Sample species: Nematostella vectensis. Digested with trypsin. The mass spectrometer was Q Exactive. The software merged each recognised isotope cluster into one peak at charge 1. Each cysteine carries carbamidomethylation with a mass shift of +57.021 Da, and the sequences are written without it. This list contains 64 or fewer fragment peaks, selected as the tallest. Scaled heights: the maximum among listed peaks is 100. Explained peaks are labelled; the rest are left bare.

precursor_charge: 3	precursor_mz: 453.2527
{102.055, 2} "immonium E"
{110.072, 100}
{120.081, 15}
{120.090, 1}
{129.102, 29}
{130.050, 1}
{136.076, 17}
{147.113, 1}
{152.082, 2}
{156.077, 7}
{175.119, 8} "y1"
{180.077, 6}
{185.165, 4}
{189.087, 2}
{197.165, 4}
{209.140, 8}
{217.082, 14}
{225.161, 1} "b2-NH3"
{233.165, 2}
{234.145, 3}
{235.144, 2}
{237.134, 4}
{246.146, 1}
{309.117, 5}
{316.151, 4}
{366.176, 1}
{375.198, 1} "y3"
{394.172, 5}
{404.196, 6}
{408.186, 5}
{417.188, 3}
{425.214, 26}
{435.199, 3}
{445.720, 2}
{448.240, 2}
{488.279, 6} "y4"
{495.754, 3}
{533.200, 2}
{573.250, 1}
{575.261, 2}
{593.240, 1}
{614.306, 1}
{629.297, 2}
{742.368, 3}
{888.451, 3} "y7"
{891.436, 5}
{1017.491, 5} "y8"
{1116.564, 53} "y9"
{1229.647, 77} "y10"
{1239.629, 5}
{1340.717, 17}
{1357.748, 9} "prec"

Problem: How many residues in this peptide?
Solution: It contains 11 residues.

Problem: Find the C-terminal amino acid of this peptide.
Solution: Arginine (R)

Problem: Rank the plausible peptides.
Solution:
#1 KLVEREDIAER: 99%

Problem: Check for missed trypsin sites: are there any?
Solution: No cut occurred after K1 and R5, so the count is 2.

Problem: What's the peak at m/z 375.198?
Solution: Peak at m/z 375.198, assigned y3: the last 3 residues (AER), charge 1+.

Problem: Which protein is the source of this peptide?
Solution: Uncharacterized protein (NEMVEDRAFT_v1g63023, A7RM94), residues 188 to 198.

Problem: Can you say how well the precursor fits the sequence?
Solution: m/z (calc) = 453.2527; error = +0.1 ppm.